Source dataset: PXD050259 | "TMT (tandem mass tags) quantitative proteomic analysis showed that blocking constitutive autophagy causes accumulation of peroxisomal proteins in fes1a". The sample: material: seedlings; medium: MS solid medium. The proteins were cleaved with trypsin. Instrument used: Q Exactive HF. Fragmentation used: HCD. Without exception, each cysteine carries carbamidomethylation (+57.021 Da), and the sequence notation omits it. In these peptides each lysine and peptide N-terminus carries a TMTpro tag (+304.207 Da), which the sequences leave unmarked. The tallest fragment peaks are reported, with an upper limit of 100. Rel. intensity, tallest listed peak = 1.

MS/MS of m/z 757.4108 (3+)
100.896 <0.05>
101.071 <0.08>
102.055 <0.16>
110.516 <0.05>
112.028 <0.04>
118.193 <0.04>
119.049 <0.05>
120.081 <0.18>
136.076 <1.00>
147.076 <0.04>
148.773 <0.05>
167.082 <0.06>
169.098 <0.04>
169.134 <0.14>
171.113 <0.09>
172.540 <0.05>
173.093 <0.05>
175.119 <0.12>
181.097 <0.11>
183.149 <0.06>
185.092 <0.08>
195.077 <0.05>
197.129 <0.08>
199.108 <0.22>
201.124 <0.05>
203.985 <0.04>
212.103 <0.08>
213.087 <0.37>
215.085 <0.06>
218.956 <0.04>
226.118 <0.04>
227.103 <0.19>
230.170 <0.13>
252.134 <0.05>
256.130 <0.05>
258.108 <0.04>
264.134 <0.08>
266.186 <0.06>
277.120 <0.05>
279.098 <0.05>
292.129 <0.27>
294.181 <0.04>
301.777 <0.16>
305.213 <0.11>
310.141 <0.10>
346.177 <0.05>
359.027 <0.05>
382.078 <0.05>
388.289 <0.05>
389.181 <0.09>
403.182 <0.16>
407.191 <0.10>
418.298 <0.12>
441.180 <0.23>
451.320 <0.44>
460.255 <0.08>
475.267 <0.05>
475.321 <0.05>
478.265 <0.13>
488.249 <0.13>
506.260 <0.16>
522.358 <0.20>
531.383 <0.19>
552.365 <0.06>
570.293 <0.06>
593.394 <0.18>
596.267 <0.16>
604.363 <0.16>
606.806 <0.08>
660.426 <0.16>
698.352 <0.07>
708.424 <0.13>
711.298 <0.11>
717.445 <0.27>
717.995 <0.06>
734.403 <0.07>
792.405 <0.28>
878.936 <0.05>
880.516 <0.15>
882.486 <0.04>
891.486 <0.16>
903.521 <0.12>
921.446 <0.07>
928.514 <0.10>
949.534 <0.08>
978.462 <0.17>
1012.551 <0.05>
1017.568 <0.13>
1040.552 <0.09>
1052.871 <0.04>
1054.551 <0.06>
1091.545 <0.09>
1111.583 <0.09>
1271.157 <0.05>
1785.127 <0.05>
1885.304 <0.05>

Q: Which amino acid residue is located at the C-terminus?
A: Lysine, written K.

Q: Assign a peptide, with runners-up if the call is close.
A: LLEQDNPDLGYDAAK [confident, 99%]

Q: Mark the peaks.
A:
mz,ion
101.071,imm. Q
102.055,imm. E
136.076,imm. Y
258.108,internal-DAA
305.213,whole tag
418.298,b1
451.320,y1
522.358,y2
531.383,b2
570.293,y8-NH3 2+
593.394,y3
660.426,b3
708.424,y4
903.521,b5
928.514,y6
1017.568,b6

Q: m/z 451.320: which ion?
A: Assignment for m/z 451.320: y1, i.e. the last residue (K), charge 1+.

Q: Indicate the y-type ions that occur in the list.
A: y1, y2, y3, y4 and y6.

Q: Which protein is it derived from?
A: Chaperonin CPN60, mitochondrial (CPN60, P29197), residues 499 to 513; it is shared, with other genes numbering 5.